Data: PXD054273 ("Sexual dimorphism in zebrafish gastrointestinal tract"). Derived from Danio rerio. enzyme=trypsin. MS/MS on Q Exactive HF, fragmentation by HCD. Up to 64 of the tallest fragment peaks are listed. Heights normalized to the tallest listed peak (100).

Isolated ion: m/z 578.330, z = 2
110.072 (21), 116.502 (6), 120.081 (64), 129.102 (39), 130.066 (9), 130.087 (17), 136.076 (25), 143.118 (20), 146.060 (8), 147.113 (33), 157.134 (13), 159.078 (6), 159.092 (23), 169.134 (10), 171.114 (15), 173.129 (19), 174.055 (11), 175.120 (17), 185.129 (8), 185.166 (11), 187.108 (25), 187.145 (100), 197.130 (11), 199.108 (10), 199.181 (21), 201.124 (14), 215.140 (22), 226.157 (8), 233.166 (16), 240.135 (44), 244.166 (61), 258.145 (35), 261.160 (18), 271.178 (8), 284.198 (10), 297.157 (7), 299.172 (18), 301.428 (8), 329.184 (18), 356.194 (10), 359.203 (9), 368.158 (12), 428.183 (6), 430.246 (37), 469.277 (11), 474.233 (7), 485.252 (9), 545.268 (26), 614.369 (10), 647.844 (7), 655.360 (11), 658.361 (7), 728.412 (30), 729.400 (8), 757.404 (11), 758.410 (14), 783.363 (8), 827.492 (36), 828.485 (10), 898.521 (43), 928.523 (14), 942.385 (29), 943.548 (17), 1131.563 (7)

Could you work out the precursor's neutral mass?
1154.645 Da, where the mass equals 2 times (m/z − 1.00728).

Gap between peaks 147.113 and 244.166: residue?
The interval measures 97.053 and matches proline (P), residue mass 97.053.

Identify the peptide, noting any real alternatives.
  GSIAVNALWPK, probability 0.99

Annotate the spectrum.
129.102 [y1-H2O+]; 130.087 [y1-NH3+]; 147.113 [y1+]; 159.092 [Imm-W]; 226.157 [y2-H2O+]; 240.135 [b3-H2O+]; 244.166 [y2+]; 258.145 [b3+]; 284.198 [int IAV]; 299.172 [y5-NH3++]; 329.184 [b4+]; 356.194 [y6-NH3++]; 430.246 [y3+]; 485.252 [int NALW]; 614.369 [y5+]; 728.412 [y6+]; 827.492 [y7+]; 898.521 [y8+]

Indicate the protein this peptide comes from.
Hydroxysteroid dehydrogenase-like protein 2 (hsdl2, Q6P5L8), residues 188 to 198.